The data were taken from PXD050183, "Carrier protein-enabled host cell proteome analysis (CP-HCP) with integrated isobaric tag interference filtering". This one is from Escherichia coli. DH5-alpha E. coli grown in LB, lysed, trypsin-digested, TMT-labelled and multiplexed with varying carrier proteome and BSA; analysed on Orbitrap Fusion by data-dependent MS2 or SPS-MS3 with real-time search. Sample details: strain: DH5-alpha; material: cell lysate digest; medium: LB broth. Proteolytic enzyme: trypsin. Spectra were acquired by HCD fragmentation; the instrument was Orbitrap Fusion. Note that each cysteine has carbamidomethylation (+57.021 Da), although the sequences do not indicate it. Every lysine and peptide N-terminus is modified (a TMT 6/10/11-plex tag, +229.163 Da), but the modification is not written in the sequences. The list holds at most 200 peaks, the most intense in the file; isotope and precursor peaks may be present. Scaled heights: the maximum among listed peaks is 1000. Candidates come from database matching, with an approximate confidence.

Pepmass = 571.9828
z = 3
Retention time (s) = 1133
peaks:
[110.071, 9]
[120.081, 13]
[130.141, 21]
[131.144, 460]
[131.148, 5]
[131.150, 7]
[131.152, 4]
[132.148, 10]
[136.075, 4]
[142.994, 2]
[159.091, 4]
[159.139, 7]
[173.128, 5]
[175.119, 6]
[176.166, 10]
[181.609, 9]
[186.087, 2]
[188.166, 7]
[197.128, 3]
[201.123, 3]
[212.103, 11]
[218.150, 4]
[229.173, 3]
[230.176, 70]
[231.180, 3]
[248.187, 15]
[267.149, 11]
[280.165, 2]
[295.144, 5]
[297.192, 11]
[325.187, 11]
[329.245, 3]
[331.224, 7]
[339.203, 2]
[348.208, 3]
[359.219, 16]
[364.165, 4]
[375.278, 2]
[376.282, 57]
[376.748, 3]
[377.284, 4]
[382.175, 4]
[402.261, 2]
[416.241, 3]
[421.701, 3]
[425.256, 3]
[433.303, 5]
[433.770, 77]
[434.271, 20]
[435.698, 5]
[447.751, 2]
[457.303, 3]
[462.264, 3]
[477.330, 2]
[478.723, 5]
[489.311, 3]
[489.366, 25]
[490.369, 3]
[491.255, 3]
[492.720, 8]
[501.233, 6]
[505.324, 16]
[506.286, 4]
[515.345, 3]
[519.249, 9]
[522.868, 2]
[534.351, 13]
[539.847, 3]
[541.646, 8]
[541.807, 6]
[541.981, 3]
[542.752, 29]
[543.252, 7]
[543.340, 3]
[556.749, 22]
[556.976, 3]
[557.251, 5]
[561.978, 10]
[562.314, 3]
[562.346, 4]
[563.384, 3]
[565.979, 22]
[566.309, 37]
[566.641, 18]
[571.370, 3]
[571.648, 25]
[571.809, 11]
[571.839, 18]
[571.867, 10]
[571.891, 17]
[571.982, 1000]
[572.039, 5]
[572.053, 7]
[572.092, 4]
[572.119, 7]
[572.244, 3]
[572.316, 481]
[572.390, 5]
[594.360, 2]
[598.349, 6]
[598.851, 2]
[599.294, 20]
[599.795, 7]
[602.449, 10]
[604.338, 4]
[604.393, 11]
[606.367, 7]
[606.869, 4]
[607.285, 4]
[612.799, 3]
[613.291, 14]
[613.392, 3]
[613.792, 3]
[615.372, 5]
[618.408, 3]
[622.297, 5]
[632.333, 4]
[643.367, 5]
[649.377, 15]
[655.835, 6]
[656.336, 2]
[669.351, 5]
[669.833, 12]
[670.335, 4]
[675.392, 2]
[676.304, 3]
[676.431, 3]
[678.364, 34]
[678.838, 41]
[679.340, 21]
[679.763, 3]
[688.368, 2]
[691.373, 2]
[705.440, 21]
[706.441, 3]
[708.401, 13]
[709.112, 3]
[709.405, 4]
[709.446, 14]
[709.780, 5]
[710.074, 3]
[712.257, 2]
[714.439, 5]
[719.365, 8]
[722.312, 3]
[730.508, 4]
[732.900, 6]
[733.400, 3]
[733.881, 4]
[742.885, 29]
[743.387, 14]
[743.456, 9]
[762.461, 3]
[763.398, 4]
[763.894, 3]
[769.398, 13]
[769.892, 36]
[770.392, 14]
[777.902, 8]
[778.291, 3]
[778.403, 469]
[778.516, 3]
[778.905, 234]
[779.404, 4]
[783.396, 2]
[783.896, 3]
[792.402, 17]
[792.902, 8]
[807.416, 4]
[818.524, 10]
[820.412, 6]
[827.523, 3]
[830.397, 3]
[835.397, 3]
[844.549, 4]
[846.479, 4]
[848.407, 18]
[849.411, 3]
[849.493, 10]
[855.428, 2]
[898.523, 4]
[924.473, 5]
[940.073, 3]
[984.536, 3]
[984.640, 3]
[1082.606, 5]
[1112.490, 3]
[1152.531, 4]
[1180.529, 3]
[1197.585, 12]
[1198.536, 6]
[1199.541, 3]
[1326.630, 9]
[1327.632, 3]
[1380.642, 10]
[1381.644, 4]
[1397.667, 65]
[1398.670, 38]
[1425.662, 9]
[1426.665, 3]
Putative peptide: unknown